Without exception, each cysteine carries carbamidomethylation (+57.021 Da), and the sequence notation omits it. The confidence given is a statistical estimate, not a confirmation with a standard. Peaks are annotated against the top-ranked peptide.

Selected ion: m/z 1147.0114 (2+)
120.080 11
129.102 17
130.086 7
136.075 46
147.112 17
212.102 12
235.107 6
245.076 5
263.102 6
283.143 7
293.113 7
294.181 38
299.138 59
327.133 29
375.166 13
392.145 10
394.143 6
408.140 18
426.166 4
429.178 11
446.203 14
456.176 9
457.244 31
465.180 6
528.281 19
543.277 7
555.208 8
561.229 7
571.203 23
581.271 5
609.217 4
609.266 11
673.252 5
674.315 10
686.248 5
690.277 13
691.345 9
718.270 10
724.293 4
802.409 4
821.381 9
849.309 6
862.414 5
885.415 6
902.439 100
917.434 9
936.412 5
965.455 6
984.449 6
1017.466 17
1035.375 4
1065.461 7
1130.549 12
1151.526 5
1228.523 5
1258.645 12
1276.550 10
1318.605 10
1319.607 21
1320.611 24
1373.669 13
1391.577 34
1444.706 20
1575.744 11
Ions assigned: immonium F = 120.08; y1-H2O = 129.10; y1-NH3 = 130.09; immonium Y = 136.08; y1 = 147.11; PN internal = 212.10; YA internal = 235.11; ED internal = 245.08; DF internal = 263.10; YE internal = 293.11; y2 = 294.18; a2 = 299.14; b2 = 327.13; PNY internal = 375.17; EDF internal = 392.15; DFM internal = 394.14; YED internal = 408.14; MADK internal = 446.20; b3 = 456.18; y3 = 457.24; DFMA internal = 465.18; y4 = 528.28; YEDF internal = 555.21; b4 = 571.20; PNYAY internal = 609.27; y5-NH3 = 674.32; a5 = 690.28; y5 = 691.35; b5 = 718.27; b6 = 849.31; y7-NH3 = 885.42; y7 = 902.44; y8 = 1017.47; b8 = 1035.38; y9 = 1130.55; y10 = 1258.65; b10 = 1276.55; y11 = 1373.67; b11 = 1391.58; y12 = 1444.71; y13 = 1575.74
Best match: YYEDFMADKLDPNYAYFK
Confidence: 99%
Lower-ranked matches: n/a
Mods: none; Explained intensity: 80%; Bonds covered: 15 of 17; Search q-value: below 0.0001; Precursor neutral mass: 2292.008 Da

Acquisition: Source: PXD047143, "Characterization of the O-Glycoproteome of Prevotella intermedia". The specimen is from Prevotella intermedia ATCC 25611 = DSM 20706. Sample details: strain: ATCC 25611. Digestion of the proteins employed trypsin. Recorded on Orbitrap Fusion Lumos.